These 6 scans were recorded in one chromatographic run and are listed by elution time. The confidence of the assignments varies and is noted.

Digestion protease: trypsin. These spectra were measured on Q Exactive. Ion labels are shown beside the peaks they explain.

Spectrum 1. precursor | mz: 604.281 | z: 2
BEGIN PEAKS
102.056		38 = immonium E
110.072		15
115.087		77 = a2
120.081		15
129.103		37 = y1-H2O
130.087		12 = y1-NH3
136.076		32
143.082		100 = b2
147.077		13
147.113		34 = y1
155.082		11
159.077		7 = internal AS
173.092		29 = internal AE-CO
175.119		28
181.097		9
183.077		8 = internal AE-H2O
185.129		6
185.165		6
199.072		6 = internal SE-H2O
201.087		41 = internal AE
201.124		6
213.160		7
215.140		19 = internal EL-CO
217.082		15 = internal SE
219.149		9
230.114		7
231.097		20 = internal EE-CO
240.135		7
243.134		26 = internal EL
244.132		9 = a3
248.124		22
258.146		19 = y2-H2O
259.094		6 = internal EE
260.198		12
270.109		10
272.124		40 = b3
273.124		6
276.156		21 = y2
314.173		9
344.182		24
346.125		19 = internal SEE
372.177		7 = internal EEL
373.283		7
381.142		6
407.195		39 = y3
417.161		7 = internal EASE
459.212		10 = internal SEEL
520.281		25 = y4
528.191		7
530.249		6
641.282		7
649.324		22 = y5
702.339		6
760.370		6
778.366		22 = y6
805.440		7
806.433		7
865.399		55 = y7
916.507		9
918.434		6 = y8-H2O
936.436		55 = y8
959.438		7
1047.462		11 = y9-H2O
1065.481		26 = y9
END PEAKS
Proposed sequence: AAEASEELMEK
Match confidence: near certain
Formula: C49H82N12O21S
Intensity explained: 73%
Backbone bonds with an ion: 9 of 10
Order taken from the database: none

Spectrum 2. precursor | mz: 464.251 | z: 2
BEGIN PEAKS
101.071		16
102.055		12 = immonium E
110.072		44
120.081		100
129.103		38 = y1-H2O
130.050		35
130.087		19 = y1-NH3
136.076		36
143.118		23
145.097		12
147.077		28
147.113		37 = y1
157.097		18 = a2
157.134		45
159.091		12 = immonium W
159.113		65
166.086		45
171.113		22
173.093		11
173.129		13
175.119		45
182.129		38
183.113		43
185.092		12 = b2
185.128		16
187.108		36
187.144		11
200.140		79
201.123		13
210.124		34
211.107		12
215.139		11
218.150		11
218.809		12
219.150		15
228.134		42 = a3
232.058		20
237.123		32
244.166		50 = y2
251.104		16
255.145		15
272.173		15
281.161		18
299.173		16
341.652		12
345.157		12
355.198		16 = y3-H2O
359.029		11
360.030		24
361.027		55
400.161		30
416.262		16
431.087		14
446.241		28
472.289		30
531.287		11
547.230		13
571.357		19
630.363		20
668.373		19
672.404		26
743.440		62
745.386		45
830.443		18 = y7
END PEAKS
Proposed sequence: PSAWIEPK
Match confidence: toss-up

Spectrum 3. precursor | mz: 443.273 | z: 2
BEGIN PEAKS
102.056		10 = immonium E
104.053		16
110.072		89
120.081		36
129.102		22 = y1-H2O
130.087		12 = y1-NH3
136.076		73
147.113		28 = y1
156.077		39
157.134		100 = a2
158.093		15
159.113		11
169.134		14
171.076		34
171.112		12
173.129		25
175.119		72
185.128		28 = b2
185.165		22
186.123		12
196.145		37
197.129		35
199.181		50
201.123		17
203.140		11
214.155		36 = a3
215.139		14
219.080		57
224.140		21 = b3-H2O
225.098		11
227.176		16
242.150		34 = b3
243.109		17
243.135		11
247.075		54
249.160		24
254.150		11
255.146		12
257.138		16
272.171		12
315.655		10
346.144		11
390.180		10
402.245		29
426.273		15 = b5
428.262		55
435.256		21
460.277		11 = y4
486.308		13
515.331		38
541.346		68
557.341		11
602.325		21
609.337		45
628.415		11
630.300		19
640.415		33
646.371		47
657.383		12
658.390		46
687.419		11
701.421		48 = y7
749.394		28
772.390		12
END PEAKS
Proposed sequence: ALGAIEAIK
Match confidence: toss-up

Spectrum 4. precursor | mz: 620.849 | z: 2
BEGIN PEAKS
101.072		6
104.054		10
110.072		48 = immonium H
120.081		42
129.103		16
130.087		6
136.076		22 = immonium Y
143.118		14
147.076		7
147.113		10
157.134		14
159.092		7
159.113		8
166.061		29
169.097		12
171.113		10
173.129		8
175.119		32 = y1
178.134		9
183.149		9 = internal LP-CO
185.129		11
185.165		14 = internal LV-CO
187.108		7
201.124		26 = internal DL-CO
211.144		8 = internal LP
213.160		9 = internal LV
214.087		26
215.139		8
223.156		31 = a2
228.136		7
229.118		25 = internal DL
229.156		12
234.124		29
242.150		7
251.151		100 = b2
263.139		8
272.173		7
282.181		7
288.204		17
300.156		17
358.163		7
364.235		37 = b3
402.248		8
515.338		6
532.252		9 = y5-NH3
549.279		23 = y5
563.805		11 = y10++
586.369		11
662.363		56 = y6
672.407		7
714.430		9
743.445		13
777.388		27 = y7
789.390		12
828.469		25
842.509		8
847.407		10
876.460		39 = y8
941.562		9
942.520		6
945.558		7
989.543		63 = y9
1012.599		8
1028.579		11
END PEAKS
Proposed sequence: LHLVDLPGYGR selected as M+1
Match confidence: near certain
Formula: C57H90N16O15
Intensity explained: 53%
Backbone bonds with an ion: 7 of 10
Order taken from the database: P7-G10

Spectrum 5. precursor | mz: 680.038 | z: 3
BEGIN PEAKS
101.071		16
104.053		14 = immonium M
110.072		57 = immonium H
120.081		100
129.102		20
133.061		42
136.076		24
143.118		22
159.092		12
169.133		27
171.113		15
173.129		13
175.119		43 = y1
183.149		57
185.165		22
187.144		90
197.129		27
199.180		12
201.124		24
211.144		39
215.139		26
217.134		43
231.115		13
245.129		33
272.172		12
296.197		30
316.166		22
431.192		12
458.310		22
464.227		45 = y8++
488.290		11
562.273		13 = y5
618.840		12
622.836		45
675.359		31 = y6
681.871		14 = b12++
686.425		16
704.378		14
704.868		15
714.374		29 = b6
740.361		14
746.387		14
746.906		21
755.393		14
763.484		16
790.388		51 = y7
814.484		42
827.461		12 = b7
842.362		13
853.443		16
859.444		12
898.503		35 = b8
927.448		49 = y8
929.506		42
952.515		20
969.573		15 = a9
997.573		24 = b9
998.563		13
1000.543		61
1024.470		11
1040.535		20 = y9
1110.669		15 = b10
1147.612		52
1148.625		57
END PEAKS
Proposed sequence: ERDLTVIAVLHDINMAAR selected as M+1
Match confidence: near certain
Formula: C87H149N27O27S
Intensity explained: 26%
Backbone bonds with an ion: 9 of 17
Order taken from the database: E1-V6, N14-A17

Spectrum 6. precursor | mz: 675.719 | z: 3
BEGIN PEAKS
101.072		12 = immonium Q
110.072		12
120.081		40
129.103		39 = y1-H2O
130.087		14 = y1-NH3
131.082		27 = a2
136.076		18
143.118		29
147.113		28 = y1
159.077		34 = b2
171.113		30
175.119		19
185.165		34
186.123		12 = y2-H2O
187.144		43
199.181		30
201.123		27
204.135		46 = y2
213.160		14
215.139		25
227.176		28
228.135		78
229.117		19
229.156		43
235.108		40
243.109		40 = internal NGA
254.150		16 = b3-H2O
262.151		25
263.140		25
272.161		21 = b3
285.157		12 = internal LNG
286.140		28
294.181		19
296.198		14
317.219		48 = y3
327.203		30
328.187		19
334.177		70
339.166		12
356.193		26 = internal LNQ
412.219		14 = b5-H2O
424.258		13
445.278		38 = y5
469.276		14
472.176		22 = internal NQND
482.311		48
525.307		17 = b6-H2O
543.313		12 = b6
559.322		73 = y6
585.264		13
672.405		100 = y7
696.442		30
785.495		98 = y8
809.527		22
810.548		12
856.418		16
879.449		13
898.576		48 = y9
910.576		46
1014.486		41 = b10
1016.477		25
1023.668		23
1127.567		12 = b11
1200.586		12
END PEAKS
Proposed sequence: SALGTLNQNDLLLLNGALGK
Match confidence: near certain
Formula: C88H153N25O29
Intensity explained: 45%
Backbone bonds with an ion: 12 of 19
Order taken from the database: S1-A2, G4-L6, N7-D10, G16-A17